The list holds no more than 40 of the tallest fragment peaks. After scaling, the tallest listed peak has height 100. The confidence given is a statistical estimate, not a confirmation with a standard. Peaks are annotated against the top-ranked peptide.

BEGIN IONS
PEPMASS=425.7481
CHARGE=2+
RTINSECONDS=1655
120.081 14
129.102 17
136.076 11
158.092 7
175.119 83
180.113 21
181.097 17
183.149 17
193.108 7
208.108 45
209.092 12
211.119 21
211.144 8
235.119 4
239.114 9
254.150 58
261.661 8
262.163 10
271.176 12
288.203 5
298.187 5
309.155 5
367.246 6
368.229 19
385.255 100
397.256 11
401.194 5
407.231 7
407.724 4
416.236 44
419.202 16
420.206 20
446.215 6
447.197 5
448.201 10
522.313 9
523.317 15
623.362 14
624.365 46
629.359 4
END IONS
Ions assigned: y1 +R = 175.119; y2 +I = 288.203; y3 +P = 385.255; b2 +[Gln->pyro-Glu]-QP = 209.092; y1-NH3 = 158.092; y2-NH3 = 271.176; y3-H2O = 367.246; y3-NH3 = 368.229; a2 = 181.097
Peptide candidates: {"[Gln->pyro-Glu]-QPRTPIR": "probable, 90%"}
Calculated monoisotopic mass: 849.4821 Da
Precursor error: -0.5 ppm
Matched intensity: 35%
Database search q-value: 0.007
Organism: Mus musculus
Observed mass: 849.482 Da

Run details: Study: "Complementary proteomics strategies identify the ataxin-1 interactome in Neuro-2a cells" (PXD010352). The analysed material came from Mus musculus. Transient transfection, RIPA lysis, streptavidin or GFP-trap agarose pulldown, on-bead or TFE-elution trypsin digestion; nano-RP C18 LC-MS/MS on Q Exactive Plus, positive mode, top-15 DDA. Sample details: strain: Neuro-2a; material: cell lysate pulldown; genotype: GFP-ataxin-1[85Q] expression; treatment: arsenite; dose: 300 uM; time: 1 h arsenite after 24 h transfection; extract: GFP-trap pulldown. The peptides come from proteins digested with trypsin.